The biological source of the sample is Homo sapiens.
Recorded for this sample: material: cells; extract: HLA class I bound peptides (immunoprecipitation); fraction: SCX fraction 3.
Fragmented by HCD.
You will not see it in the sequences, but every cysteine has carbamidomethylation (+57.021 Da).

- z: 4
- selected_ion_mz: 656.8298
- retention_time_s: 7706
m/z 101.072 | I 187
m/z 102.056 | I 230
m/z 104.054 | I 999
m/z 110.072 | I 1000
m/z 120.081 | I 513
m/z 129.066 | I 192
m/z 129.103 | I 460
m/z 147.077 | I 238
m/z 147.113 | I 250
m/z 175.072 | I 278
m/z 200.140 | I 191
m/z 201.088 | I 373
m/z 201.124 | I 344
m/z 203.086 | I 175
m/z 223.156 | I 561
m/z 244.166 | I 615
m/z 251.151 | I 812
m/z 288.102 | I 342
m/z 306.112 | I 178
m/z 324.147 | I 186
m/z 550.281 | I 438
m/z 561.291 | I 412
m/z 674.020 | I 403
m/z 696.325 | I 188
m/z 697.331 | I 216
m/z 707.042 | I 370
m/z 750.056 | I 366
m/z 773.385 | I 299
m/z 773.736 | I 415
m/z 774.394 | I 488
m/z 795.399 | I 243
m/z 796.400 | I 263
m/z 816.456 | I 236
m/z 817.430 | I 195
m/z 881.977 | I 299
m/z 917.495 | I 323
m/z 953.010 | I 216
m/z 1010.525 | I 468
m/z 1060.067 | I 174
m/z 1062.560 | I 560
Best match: SSMAEVDAAMAARPHSIDGRVVEPK (prob. 90%)
Modified residues: none; Chemical formula: C109H182N34O37S2; Calculated mass: 2623.2847 Da; Matched intensity: 60%; Backbone bonds with an ion: 11 of 24; Protein match: Heterogeneous nuclear ribonucleoproteins A2/B1 (HNRNPA2B1, P22626); Species: Homo sapiens; Precursor neutral mass: 2623.290 Da
Annotated peaks:
110.07,imm(H)
104.05,imm(M)
244.17,y2
1010.53,y19 2+
129.10,y1-H2O
773.74,y22 3+
674.02,y19 3+
201.09,int. AE
707.04,y20 3+
750.06,y21 3+
201.12,int. SI
288.10,b3-H2O
917.50,y17 2+
881.98,y16 2+
175.07,b2
147.11,y1
147.08,a2
816.46,y15 2+
102.06,imm(E)
953.01,y18 2+
306.11,b3
203.09,int. MA
1060.07,y20 2+